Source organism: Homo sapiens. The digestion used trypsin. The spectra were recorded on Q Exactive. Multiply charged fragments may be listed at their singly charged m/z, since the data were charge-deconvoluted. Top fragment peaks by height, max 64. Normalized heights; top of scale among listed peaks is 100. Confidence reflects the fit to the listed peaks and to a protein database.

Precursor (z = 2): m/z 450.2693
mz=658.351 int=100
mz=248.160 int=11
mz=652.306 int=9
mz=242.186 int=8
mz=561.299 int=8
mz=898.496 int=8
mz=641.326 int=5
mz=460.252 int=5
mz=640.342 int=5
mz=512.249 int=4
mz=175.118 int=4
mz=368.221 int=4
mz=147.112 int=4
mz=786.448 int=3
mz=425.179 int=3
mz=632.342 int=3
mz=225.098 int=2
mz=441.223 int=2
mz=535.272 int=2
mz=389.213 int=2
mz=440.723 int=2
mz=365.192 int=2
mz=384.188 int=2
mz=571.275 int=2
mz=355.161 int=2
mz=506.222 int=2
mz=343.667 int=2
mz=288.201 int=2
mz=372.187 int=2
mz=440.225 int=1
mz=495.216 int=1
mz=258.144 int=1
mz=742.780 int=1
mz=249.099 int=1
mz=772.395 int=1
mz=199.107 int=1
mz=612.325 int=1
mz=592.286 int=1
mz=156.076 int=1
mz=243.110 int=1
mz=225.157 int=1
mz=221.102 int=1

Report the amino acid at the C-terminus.
K, lysine.

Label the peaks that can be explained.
[(147.112, "y1+"), (199.107, "int(PT)"), (225.157, "b2-NH3+"), (242.186, "b2+"), (243.110, "int(NQ)"), (258.144, "y2-NH3+"), (372.187, "y3-NH3+"), (384.188, "int(PTAN)"), (389.213, "y3+"), (460.252, "y4+"), (512.249, "int(PTANQ)"), (561.299, "y5+"), (640.342, "y6-H2O+"), (641.326, "y6-NH3+"), (658.351, "y6+"), (786.448, "y7+")]

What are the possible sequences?
LKPTANQK (confident)

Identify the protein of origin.
Nuclear pore complex protein Nup50 (NUP50, Q9UKX7), residues 383 to 390.